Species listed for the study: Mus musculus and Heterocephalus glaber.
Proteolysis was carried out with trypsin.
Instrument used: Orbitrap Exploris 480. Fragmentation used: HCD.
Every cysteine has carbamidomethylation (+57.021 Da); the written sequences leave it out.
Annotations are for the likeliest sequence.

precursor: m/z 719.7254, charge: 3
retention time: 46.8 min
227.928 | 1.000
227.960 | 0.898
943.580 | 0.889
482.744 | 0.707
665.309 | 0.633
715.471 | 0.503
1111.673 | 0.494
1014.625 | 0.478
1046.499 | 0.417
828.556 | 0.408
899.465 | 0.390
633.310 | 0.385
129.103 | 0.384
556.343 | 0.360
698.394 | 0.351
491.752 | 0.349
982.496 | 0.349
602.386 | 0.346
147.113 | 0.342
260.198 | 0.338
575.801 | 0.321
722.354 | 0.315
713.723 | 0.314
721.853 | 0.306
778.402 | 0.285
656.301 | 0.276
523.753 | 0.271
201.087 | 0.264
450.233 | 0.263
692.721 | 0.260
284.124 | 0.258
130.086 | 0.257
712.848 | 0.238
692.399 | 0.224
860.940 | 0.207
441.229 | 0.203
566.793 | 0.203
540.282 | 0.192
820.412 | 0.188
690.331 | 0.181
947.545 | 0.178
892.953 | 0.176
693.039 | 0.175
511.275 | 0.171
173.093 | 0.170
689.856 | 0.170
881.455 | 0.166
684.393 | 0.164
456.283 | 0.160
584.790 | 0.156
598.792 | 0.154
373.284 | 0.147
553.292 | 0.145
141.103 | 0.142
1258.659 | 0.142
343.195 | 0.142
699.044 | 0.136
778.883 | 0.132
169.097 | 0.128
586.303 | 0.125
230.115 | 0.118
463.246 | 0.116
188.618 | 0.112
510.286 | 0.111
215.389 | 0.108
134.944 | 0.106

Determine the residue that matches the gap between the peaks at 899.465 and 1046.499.
The step is 147.034; methionine (M) with oxidation has residue mass 147.035 and matches it.

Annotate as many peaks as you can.
147.11 [y1] | 260.20 [y2] | 373.28 [y3] | 602.39 [y5] | 715.47 [y6] | 828.56 [y7] | 943.58 [y8] | 1014.63 [y9] | 1111.67 [y10] | 556.34 [y10^2+] | 201.09 [b2] | 899.47 [b8] | 450.23 [b8^2+] | 1046.50 [b9] | 523.75 [b9^2+] | 665.31 [b12^2+] | 721.85 [b13^2+] | 778.40 [b14^2+] | 892.95 [b16^2+] | 129.10 [y1-18] | 130.09 [y1-17] | 881.46 [b8-18] | 441.23 [b8-18^2+] | 982.50 [b9-64] | 598.79 [b11-18^2+] | 656.30 [b12-18^2+] | 712.85 [b13-18^2+] | 820.41 [b15-17^2+] | 173.09 [a2] | 698.39 [p-64^3+] | 713.72 [p-18^3+] | 141.10 [internal PA-28] | 169.10 [internal PA] | 230.12 [internal TQ] | 284.12 [internal PAD] | 456.28 [internal ILTQ] | 722.35 [b13^2+ isotope]

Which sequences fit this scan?
EALKRGEDM(+15.99)PADILTQILK
Certainty: confident